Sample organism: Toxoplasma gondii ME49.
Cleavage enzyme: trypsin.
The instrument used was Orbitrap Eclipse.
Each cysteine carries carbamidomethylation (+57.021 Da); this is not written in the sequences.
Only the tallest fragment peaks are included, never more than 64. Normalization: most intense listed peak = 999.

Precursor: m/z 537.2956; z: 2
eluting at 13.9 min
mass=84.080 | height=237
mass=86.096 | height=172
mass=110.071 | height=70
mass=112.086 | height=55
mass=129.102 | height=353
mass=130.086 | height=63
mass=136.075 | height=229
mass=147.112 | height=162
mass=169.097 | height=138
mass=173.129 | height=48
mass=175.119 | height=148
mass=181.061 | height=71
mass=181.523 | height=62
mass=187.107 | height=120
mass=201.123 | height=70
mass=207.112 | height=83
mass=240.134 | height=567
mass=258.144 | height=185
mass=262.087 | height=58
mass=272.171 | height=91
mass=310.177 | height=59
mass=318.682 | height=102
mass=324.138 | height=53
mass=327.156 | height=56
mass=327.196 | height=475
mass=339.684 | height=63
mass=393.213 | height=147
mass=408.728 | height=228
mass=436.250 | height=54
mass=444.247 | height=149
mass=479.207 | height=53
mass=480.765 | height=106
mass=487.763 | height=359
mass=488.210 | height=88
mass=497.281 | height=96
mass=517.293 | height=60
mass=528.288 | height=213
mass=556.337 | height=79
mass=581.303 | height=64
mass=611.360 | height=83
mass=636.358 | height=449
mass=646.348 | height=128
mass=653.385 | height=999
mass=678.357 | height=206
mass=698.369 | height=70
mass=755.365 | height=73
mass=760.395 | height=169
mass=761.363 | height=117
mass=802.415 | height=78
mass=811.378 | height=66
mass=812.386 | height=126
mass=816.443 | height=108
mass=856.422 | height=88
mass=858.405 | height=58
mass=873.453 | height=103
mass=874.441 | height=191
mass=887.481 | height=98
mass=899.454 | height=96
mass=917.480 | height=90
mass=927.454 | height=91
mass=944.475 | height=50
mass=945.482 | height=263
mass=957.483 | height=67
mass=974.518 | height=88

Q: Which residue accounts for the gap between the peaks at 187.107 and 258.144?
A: Measured gap 71.037 versus residue mass 71.037: a match to alanine (A).

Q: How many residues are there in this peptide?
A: Its length is 10 residues.

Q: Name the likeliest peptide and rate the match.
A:
1) VSAYPAGRPR (near certain)

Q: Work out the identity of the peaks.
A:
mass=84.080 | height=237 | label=unknown
mass=86.096 | height=172 | label=unknown
mass=110.071 | height=70 | label=unknown
mass=112.086 | height=55 | label=imm. R-NH3
mass=129.102 | height=353 | label=unknown
mass=130.086 | height=63 | label=unknown
mass=136.075 | height=229 | label=imm. Y
mass=147.112 | height=162 | label=unknown
mass=169.097 | height=138 | label=b2-H2O
mass=173.129 | height=48 | label=unknown
mass=175.119 | height=148 | label=y1
mass=181.061 | height=71 | label=unknown
mass=181.523 | height=62 | label=unknown
mass=187.107 | height=120 | label=b2
mass=201.123 | height=70 | label=unknown
mass=207.112 | height=83 | label=unknown
mass=240.134 | height=567 | label=b3-H2O
mass=258.144 | height=185 | label=b3
mass=262.087 | height=58 | label=unknown
mass=272.171 | height=91 | label=y2
mass=310.177 | height=59 | label=unknown
mass=318.682 | height=102 | label=y6-NH3++
mass=324.138 | height=53 | label=unknown
mass=327.156 | height=56 | label=unknown
mass=327.196 | height=475 | label=y6++
mass=339.684 | height=63 | label=unknown
mass=393.213 | height=147 | label=unknown
mass=408.728 | height=228 | label=y7++
mass=436.250 | height=54 | label=unknown
mass=444.247 | height=149 | label=y8++
mass=479.207 | height=53 | label=unknown
mass=480.765 | height=106 | label=unknown
mass=487.763 | height=359 | label=y9++
mass=488.210 | height=88 | label=unknown
mass=497.281 | height=96 | label=unknown
mass=517.293 | height=60 | label=unknown
mass=528.288 | height=213 | label=prec-H2O++
mass=556.337 | height=79 | label=y5
mass=581.303 | height=64 | label=unknown
mass=611.360 | height=83 | label=unknown
mass=636.358 | height=449 | label=y6-NH3
mass=646.348 | height=128 | label=unknown
mass=653.385 | height=999 | label=y6
mass=678.357 | height=206 | label=unknown
mass=698.369 | height=70 | label=unknown
mass=755.365 | height=73 | label=unknown
mass=760.395 | height=169 | label=unknown
mass=761.363 | height=117 | label=unknown
mass=802.415 | height=78 | label=b8
mass=811.378 | height=66 | label=unknown
mass=812.386 | height=126 | label=unknown
mass=816.443 | height=108 | label=y7
mass=856.422 | height=88 | label=unknown
mass=858.405 | height=58 | label=unknown
mass=873.453 | height=103 | label=unknown
mass=874.441 | height=191 | label=unknown
mass=887.481 | height=98 | label=y8
mass=899.454 | height=96 | label=unknown
mass=917.480 | height=90 | label=unknown
mass=927.454 | height=91 | label=unknown
mass=944.475 | height=50 | label=unknown
mass=945.482 | height=263 | label=unknown
mass=957.483 | height=67 | label=y9-NH3
mass=974.518 | height=88 | label=y9

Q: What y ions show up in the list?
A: y1, y2, y5, y6, y7, y8 and y9.